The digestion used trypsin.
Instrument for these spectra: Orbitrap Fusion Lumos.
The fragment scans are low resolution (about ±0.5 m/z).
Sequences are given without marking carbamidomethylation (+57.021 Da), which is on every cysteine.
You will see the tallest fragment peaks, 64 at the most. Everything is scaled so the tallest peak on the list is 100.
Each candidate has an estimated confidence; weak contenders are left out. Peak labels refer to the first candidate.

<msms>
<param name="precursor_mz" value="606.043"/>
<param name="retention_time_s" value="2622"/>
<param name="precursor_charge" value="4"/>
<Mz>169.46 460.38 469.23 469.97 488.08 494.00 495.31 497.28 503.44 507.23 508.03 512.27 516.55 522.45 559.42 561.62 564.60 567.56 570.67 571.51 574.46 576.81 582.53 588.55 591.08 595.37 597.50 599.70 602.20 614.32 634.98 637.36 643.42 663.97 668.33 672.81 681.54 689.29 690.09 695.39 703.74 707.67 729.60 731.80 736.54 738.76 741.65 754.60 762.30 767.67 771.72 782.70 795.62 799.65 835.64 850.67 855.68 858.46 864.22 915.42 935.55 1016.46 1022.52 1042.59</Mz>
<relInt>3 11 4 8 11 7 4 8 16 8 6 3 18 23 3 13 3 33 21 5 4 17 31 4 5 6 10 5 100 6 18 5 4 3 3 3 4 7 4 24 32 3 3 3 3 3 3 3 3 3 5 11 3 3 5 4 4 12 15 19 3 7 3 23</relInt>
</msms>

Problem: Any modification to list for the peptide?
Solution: No, there is none to report.

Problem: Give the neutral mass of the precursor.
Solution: The m/z less the proton mass (1.00728), all multiplied by 4, is 2420.143 Da.

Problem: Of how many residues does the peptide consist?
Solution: 21 amino acid residues.

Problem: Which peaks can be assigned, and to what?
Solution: 495.31 (y(3) +CCR) | 582.53 (y(4) +S) | 695.39 (y(5) +L) | 858.46 (y(6) +Y) | 915.42 (y(7) +G) | 1016.46 (y(8) +T) | 634.98 (b(12) 2+) | 703.74 (b(13) 2+ +H) | 782.70 (b(15) 2+ +TG) | 864.22 (b(16) 2+ +Y) | 597.50 (b(11)-H2O 2+ or y(10)-NH3 2+)

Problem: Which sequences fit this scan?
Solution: EGNVRVSRELAGHTGYLSCCR
ID confidence: near certain, 99%
Lower-ranked matches: none

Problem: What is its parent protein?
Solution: Guanine nucleotide-binding protein G(I)/G(S)/G(T) subunit beta-1 (GNB1, A0ABM5EKQ1), residues 130 to 150.